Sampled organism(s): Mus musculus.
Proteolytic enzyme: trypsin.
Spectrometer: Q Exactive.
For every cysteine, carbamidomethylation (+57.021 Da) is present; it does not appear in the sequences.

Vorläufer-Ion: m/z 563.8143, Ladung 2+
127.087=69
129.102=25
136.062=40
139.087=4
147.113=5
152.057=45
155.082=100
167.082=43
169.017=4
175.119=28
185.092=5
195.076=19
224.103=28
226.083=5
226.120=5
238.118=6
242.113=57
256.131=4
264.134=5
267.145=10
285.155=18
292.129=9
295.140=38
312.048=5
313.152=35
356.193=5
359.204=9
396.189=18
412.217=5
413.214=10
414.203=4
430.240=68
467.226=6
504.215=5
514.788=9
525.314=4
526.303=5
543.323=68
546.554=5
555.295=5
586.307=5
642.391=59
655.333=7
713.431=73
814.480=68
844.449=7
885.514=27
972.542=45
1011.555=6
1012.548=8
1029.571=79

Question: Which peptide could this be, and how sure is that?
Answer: PGSATAVLGPTR
ID confidence: very strong

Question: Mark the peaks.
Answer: [(175.119, "y1"), (430.240, "y4"), (543.323, "y5"), (642.391, "y6"), (713.431, "y7"), (814.480, "y8"), (885.514, "y9"), (972.542, "y10"), (1029.571, "y11"), (155.082, "b2"), (242.113, "b3"), (313.152, "b4"), (414.203, "b5"), (356.193, "y3-NH3"), (413.214, "y4-NH3"), (525.314, "y5-H2O"), (526.303, "y5-NH3"), (1011.555, "y11-H2O"), (1012.548, "y11-NH3"), (224.103, "b3-H2O"), (295.140, "b4-H2O"), (396.189, "b5-H2O"), (467.226, "b6-H2O"), (127.087, "a2"), (285.155, "a4"), (555.295, "prec-NH3++"), (238.118, "internal GPT-H2O"), (256.131, "internal GPT")]

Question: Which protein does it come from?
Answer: Isoform 5 of Rho guanine nucleotide exchange factor 1 (Arhgef1, Q61210-5), residues 418 to 429; it is shared, with other genes numbering 1.

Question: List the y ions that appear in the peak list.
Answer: y1, y4, y5, y6, y7, y8, y9, y10 and y11.

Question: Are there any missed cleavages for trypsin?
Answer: No missed cleavages.